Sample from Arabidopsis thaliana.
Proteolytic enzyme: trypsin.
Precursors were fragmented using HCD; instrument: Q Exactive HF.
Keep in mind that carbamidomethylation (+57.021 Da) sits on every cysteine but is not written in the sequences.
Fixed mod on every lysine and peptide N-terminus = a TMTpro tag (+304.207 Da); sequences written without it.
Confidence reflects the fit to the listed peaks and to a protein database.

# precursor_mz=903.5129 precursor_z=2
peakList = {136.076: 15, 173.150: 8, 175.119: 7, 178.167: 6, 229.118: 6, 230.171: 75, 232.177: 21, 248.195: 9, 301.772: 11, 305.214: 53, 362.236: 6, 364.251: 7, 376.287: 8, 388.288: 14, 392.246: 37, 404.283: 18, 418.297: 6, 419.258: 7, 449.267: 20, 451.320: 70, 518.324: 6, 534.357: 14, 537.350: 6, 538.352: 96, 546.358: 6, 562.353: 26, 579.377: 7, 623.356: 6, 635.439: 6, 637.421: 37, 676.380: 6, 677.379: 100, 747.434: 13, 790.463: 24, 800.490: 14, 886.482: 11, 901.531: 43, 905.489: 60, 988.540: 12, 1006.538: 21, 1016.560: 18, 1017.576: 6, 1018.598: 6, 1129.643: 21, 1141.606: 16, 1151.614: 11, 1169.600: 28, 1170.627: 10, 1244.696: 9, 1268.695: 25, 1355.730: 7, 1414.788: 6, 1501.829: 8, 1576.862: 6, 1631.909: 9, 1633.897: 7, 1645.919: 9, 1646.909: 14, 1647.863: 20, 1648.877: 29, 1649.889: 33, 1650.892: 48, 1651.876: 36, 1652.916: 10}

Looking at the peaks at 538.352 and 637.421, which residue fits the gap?
A difference of 99.069 is observed; it matches valine (V), residue mass 99.068.

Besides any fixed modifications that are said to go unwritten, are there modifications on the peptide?
No modification to report.

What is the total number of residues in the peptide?
It has 11 residues.

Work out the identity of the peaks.
451.320	y1 +K
538.352	y2 +S
637.421	y3 +V
800.490	y4 +Y
901.531	y5 +T
1016.560	y6 +D
1129.643	y7 +I
392.246	b1 +S
449.267	b2 +G
562.353	b3 +L
677.379	b4 +D
790.463	b5 +I
905.489	b6 +D
1006.538	b7 +T
1169.600	b8 +Y
364.251	a1
534.357	a3
1141.606	a8
229.118	LD internal
136.076	Imm-Y
305.214	intact tag

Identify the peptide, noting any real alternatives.
#1 SGLDIDTYVSK | 0.99

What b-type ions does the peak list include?
b1, b2, b3, b4, b5, b6, b7 and b8.

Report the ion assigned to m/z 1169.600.
The ion b8 gives the peak at m/z 1169.600; it corresponds to the first 8 residues (SGLDIDTY), charge 1+.